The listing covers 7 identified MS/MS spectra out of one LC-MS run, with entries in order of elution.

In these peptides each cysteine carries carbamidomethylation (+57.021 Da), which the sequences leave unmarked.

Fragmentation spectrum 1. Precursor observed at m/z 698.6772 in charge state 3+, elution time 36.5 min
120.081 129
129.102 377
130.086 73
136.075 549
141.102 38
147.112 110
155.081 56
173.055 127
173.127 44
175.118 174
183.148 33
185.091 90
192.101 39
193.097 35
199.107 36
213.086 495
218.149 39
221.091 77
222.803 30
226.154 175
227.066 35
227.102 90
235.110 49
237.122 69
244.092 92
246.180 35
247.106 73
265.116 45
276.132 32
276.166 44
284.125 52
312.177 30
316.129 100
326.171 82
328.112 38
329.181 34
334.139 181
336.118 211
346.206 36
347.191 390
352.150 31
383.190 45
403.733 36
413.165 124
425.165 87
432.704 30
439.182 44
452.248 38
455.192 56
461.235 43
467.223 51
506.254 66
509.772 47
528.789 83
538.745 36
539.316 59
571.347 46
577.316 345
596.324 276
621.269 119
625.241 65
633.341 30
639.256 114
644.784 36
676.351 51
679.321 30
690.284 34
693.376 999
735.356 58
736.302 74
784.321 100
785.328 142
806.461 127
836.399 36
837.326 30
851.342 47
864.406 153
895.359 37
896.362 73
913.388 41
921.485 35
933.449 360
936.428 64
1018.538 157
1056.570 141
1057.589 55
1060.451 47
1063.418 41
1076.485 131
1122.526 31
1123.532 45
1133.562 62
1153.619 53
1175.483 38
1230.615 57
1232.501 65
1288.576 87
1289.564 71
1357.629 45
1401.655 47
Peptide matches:
1) PKPEPDAEPDPDLPGGGLHR 0.99
Fragment matches:
m/z 175.118: y1+
m/z 226.154: b2+
m/z 284.125: internal-PDA
m/z 312.177: y2+
m/z 326.171: internal-PDL
m/z 328.112: internal-DPD
m/z 347.191: y7++
m/z 383.190: internal-DLPG
m/z 403.733: y8++
m/z 413.165: internal-EPDA
m/z 425.165: internal-PDPD
m/z 432.704: b8++
m/z 439.182: internal-PEPD
m/z 452.248: b4+
m/z 509.772: y10++
m/z 538.745: b10++
m/z 596.324: y6+
m/z 625.241: internal-PDAEPD
m/z 639.256: internal-PEPDAE
m/z 644.784: b12++
m/z 676.351: y7-NH3+
m/z 693.376: y7+
m/z 806.461: y8+
m/z 864.406: b8+
m/z 921.485: y9+
m/z 1018.538: y10+
m/z 1076.485: b10+
m/z 1133.562: y11+
m/z 1230.615: y12+
m/z 1401.655: b13+

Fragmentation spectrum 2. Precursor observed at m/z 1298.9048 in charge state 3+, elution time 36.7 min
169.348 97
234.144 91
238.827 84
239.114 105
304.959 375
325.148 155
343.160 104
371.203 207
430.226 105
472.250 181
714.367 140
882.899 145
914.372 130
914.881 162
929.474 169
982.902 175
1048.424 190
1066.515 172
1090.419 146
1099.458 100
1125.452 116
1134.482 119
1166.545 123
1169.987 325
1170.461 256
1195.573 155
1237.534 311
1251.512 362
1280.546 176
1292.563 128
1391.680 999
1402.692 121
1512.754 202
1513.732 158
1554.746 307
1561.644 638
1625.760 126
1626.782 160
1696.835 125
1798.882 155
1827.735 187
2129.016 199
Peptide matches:
1) SAEETGDARPETAMDHEHMTAAYPVEHSQLETHSK via the M+2 peak 0.90
Fragment matches:
m/z 234.144: y2+
m/z 239.114: internal-TH
m/z 371.203: y3+
m/z 472.250: y4+
m/z 714.367: y6+
m/z 914.372: b17++
m/z 914.881: b17++ iso1
m/z 929.474: y8+
m/z 982.902: b18++
m/z 1048.424: b19++
m/z 1066.515: y9+
m/z 1090.419: b20-NH3++
m/z 1125.452: b21-H2O++
m/z 1134.482: b21++
m/z 1166.545: y20++
m/z 1169.987: b22++
m/z 1195.573: y10+
m/z 1251.512: b23++
m/z 1280.546: y22-H2O++
m/z 1292.563: prec-NH3+++
m/z 1391.680: y12+
m/z 1554.746: y13+
m/z 1561.644: b15+
m/z 1625.760: y14+
m/z 1696.835: y15+
m/z 1827.735: b17+

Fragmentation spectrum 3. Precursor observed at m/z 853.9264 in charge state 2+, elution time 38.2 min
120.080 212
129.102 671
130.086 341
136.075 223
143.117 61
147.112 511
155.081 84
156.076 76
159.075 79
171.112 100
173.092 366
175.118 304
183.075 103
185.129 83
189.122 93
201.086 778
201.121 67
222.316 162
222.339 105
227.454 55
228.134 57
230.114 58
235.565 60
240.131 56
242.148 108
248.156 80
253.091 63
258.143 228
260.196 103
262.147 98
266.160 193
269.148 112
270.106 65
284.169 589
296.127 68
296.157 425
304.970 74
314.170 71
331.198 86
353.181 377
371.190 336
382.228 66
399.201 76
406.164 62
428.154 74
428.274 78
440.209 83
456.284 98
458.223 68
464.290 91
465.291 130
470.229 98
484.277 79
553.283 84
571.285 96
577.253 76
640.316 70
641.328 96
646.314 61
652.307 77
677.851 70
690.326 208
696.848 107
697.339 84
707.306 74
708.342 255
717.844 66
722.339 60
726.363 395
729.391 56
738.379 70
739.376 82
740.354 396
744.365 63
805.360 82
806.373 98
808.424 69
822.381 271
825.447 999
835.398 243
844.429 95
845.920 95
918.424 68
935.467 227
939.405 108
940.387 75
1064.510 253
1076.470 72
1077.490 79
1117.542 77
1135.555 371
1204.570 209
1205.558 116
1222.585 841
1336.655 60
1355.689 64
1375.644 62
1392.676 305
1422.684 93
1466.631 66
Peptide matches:
1) EALGLSAELNHTADHK via the M+1 peak 0.99
Fragment matches:
m/z 129.102: y1-H2O+
m/z 130.086: y1-NH3+
m/z 143.117: internal-LG-CO
m/z 147.112: y1+
m/z 159.075: internal-SA
m/z 171.112: internal-LG
m/z 173.092: a2+
m/z 183.075: b2-H2O+
m/z 185.129: internal-AL
m/z 201.086: b2+
m/z 201.121: internal-LS
m/z 228.134: internal-LN
m/z 242.148: internal-ALG
m/z 253.091: internal-DH
m/z 258.143: internal-GLS
m/z 266.160: y2-H2O+
m/z 284.169: y2+
m/z 296.157: b3-H2O+
m/z 314.170: b3+
m/z 353.181: b4-H2O+
m/z 371.190: b4+
m/z 399.201: y3+
m/z 456.284: a5+
m/z 470.229: y4+
m/z 484.277: b5+
m/z 553.283: y5-H2O+
m/z 571.285: y5+
m/z 690.326: y6-H2O+
m/z 696.848: y13++
m/z 708.342: y6+
m/z 805.360: y7-NH3+
m/z 822.381: y7+
m/z 844.429: prec-H2O++
m/z 935.467: y8+
m/z 1064.510: y9+
m/z 1117.542: b11-H2O+
m/z 1135.555: b11+
m/z 1204.570: y11-H2O+
m/z 1205.558: y11-NH3+
m/z 1222.585: y11+
m/z 1375.644: y13-NH3+
m/z 1392.676: y13+
m/z 1422.684: b14+

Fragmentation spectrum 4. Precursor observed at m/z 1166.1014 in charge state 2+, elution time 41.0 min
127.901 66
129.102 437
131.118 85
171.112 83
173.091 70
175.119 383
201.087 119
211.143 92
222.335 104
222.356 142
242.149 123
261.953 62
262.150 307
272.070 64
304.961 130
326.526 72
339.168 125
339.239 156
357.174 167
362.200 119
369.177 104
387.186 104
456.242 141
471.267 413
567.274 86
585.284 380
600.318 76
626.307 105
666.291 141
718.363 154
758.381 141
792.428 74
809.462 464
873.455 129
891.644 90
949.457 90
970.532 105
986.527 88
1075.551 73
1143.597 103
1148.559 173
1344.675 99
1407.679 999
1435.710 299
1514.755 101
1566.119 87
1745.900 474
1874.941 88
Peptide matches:
1) TPSAVEPLKPQEEDQPIPAQR via the M+1 peak 0.90
Fragment matches:
m/z 171.112: a2+
m/z 175.119: y1+
m/z 211.143: internal-PL
m/z 339.168: b4-H2O+
m/z 339.239: internal-PLK
m/z 357.174: b4+
m/z 387.186: internal-SAVE
m/z 456.242: b5+
m/z 471.267: y4+
m/z 567.274: b6-H2O+
m/z 585.284: b6+
m/z 792.428: y7-NH3+
m/z 809.462: y7+
m/z 873.455: y15++
m/z 1407.679: y12+
m/z 1745.900: y15+
m/z 1874.941: y16+

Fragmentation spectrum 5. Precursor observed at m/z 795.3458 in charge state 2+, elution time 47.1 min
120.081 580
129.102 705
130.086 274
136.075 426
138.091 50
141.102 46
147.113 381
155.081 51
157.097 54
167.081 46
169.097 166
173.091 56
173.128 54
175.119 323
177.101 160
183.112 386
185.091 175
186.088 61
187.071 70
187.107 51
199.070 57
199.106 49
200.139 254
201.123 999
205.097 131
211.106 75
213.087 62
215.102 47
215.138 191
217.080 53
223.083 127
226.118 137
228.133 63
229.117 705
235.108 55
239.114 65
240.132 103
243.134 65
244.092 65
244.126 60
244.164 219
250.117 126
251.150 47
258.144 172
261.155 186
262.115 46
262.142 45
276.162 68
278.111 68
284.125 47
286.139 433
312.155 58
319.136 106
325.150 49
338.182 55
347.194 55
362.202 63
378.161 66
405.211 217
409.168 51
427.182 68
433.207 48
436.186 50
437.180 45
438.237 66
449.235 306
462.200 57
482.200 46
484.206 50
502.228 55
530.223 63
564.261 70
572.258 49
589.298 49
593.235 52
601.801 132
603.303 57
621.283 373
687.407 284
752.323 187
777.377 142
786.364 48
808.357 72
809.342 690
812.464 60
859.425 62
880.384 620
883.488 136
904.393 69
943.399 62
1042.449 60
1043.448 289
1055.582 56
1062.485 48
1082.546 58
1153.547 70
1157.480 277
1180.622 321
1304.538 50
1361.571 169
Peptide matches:
1) VEGFNYAGMGN[+0.9840]STNK 0.99
Fragment matches:
m/z 120.081: immonium F
m/z 129.102: y1-H2O+
m/z 130.086: y1-NH3+
m/z 136.075: immonium Y
m/z 147.113: y1+
m/z 177.101: internal-GF-CO
m/z 187.071: internal-EG
m/z 201.123: a2+
m/z 205.097: internal-GF
m/z 211.106: b2-H2O+
m/z 229.117: b2+
m/z 235.108: internal-YA
m/z 244.126: y2-NH3+
m/z 250.117: internal-NY-CO
m/z 258.144: a3+
m/z 261.155: y2+
m/z 278.111: internal-NY
m/z 286.139: b3+
m/z 362.202: y3+
m/z 405.211: a4+
m/z 433.207: b4+
m/z 449.235: y4+
m/z 482.200: internal-GFNY
m/z 530.223: b5-NH3+
m/z 564.261: y5+
m/z 621.283: y6+
m/z 752.323: y7+
m/z 809.342: y8+
m/z 880.384: y9+
m/z 1043.448: y10+
m/z 1157.480: y11+
m/z 1361.571: y13+

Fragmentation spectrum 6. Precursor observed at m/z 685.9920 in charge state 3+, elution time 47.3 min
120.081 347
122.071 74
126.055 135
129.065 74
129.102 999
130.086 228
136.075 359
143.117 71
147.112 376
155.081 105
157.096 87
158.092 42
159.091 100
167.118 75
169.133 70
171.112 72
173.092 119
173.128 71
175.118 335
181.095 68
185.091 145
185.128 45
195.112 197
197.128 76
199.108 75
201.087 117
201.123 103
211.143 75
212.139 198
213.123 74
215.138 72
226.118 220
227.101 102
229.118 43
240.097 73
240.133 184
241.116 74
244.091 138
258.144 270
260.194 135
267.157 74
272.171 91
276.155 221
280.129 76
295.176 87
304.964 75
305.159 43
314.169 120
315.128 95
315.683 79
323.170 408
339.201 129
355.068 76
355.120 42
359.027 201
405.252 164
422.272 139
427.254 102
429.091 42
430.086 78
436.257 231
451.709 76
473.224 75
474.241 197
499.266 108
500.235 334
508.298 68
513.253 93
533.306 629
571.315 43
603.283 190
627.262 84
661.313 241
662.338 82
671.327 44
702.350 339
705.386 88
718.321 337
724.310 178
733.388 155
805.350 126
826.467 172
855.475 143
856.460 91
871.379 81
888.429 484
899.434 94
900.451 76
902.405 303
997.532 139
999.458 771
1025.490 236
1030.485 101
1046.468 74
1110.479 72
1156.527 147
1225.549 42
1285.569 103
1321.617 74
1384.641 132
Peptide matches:
1) KEAGDAVVEMHWVEGQNR via the M+1 peak 0.99
Fragment matches:
m/z 158.092: y1-NH3+
m/z 159.091: immonium W
m/z 175.118: y1+
m/z 185.091: b4-NH3++
m/z 240.133: b2-H2O+
m/z 241.116: b2-NH3+
m/z 244.091: internal-AGD
m/z 258.144: b2+
m/z 315.128: internal-EGQ
m/z 474.241: y4+
m/z 513.253: y8++
m/z 603.283: y5+
m/z 671.327: b7+
m/z 702.350: y6+
m/z 888.429: y7+
m/z 1025.490: y8+
m/z 1030.485: b10+
m/z 1156.527: y9+
m/z 1285.569: y10+
m/z 1384.641: y11+

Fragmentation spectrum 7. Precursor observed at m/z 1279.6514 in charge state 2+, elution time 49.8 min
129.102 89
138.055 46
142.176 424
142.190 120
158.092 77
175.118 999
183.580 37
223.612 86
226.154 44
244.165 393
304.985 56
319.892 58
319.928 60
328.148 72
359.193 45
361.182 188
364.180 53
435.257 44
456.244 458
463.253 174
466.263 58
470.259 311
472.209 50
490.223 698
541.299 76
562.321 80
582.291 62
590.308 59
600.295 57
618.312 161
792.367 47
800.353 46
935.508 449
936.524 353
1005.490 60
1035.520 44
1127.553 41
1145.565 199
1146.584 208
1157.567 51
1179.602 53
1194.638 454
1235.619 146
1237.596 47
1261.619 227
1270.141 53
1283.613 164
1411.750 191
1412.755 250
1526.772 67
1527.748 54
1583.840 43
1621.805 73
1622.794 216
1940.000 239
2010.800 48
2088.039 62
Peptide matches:
1) KADTTTPTTIDPIHEPPSLAPEPK via the M+2 peak 0.90
Fragment matches:
m/z 129.102: y1-H2O+
m/z 226.154: y2-H2O+
m/z 244.165: y2+
m/z 466.263: internal-PPSLA
m/z 470.259: y4+
m/z 541.299: y5+
m/z 590.308: a6+
m/z 600.295: b6-H2O+
m/z 618.312: b6+
m/z 935.508: y9+
m/z 1035.520: b20-NH3++
m/z 1127.553: b11-H2O+
m/z 1145.565: b11+
m/z 1270.141: prec-NH3++
m/z 1411.750: y13+
m/z 1412.755: y13+ iso1
m/z 1526.772: y14+
m/z 1621.805: b15+

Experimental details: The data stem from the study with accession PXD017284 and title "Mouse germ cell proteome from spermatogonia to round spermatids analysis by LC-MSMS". Sampled organism(s): Mus musculus. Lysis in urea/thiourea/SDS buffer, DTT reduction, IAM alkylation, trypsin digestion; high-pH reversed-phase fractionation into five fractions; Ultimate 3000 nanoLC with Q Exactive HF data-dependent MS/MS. The sample: material: male germ cells; fraction: fraction 1. Protease: trypsin. These are HCD spectra acquired on Q Exactive HF.